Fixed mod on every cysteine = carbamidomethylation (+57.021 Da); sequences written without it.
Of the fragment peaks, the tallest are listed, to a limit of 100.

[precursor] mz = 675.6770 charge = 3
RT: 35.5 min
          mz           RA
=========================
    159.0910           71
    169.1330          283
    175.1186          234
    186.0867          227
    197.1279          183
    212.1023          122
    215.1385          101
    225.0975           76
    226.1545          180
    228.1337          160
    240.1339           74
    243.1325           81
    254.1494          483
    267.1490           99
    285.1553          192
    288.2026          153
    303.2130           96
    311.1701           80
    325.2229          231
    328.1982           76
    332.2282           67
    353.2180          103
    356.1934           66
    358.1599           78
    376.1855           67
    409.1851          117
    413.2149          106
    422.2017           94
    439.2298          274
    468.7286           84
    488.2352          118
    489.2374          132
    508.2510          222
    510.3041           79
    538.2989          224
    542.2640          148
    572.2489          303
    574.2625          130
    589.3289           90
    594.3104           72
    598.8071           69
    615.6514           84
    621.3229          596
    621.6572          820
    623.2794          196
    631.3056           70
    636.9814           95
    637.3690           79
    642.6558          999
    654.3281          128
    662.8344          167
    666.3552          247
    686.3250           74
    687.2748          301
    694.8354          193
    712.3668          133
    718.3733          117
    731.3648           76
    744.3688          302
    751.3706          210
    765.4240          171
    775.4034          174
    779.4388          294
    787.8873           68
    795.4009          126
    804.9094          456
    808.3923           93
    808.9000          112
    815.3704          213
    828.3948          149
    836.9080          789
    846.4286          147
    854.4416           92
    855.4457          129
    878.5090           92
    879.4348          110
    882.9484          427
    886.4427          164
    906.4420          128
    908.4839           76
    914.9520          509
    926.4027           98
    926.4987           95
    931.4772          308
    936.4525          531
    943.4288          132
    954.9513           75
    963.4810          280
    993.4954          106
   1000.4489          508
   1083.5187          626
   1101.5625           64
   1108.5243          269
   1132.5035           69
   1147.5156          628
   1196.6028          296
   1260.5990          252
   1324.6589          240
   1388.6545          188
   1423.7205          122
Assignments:
169.1330: a2
175.1186: y1
197.1279: b2
226.1545: a3
254.1494: b3
285.1553: internal VGQ
311.1701: internal PGVG
325.2229: a4
353.2180: b4
356.1934: internal QVQ
409.1851: y3
413.2149: internal GQVQ
439.2298: internal PGVGQ
508.2510: y4-CH4SO
510.3041: a6
538.2989: b6
542.2640: y9-CH4SO++
572.2489: y4
574.2625: y9++
623.2794: y5-CH4SO
637.3690: b7
642.6558: y17+++
662.8344: y11-CH4SO++
686.3250: y11-NH3++
687.2748: y5
694.8354: y11++
712.3668: y12-CH4SO++
744.3688: y12++
751.3706: y6-CH4SO
765.4240: b8
804.9094: y14-CH4SO++
808.3923: y13++
808.9000: y13++ isotope
815.3704: y6
828.3948: y14-NH3++
836.9080: y14++
854.4416: y15-CH4SO++
878.5090: b9
879.4348: y7-CH4SO
882.9484: y16-CH4SO++
886.4427: y15++
906.4420: y16-NH3++
914.9520: y16++
926.4027: y7-NH3
931.4772: y17-CH4SO++
936.4525: y8-CH4SO
943.4288: y7
963.4810: y17++
1000.4489: y8
1083.5187: y9-CH4SO
1147.5156: y9
1196.6028: y10-CH4SO
1260.5990: y10
1324.6589: y11-CH4SO
1388.6545: y11
Top hit: VPGVGQVQIFGQKDYSM(ox)R (near certain)
Formula: C89H141N25O27S | Precursor mass error: -2.8 ppm | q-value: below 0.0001 | Taxon: Flavobacterium johnsoniae | Order not fixed by the main ion series: S16-M17

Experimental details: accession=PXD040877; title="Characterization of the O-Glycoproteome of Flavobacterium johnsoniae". Origin (species): Flavobacterium johnsoniae UW101. Conditions of this sample: strain: UW101; extract: SDS-PAGE gel bands, trypsin digest. Cleavage enzyme: trypsin. The spectra were recorded on Orbitrap Fusion Lumos.